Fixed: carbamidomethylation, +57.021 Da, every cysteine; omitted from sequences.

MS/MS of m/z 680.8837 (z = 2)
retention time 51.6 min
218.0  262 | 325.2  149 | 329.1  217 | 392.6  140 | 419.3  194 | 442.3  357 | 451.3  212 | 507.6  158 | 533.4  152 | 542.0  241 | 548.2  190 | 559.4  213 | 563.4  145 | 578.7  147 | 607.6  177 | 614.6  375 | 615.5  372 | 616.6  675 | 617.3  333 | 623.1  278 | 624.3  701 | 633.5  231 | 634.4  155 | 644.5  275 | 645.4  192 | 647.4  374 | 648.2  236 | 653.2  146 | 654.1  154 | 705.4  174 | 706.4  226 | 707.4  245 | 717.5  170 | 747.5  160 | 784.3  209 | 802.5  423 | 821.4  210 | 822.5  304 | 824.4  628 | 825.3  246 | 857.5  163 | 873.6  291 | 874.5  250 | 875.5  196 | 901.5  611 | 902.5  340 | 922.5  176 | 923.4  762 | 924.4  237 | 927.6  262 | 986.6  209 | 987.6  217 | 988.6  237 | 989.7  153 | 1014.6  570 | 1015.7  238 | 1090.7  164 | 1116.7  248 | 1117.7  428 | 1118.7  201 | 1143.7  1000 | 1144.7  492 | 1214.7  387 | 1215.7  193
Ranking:
#1 NRYPIGTVIEAK (confidence 99%)
Monoisotopic mass: 1359.7510 Da
Matched intensity: 38%
Bond coverage: 9 of 11
Protein's organism: Mesomycoplasma hyopneumoniae
Explained peaks: b10 (1143.7) | y11²⁺ (624.3) | b8 (901.5) | b9 (1014.6) | b10 iso1 (1144.7) | b7 (802.5) | b11 (1214.7) | y4-H2O or b8-H2O²⁺ (442.3) | b8 iso1 (902.5) | a8 (873.6) | b5 (644.5) | y9 (927.6) | b9 iso1 (1015.7) | y5 (559.4) | b8²⁺ (451.3) | a9 (986.6) | b11 iso1 (1215.7) | y7 (717.5) | y10 (1090.7)

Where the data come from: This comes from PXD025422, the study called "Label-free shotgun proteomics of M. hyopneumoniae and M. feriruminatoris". Organisms in this study: Mesomycoplasma hyopneumoniae 232 and Mycoplasma feriruminatoris. Whole-proteome label-free shotgun comparison of a slow-growing mycoplasma (M. hyopneumoniae) and a fast-growing one (M. feriruminatoris) to study proteome features linked to growth rate. Cells of each species were grown in their own medium, lysed with urea or SDS buffer, with two biological replicates per condition and species. Sample conditions: strain: 232; material: cells; medium: Hayflick medium without glucose with 0.5% sodium pyruvate; time: 48 h growth. Proteolysis was carried out with trypsin. These are CID spectra acquired on LTQ Orbitrap Velos. Fragment m/z values are accurate only to about 0.5.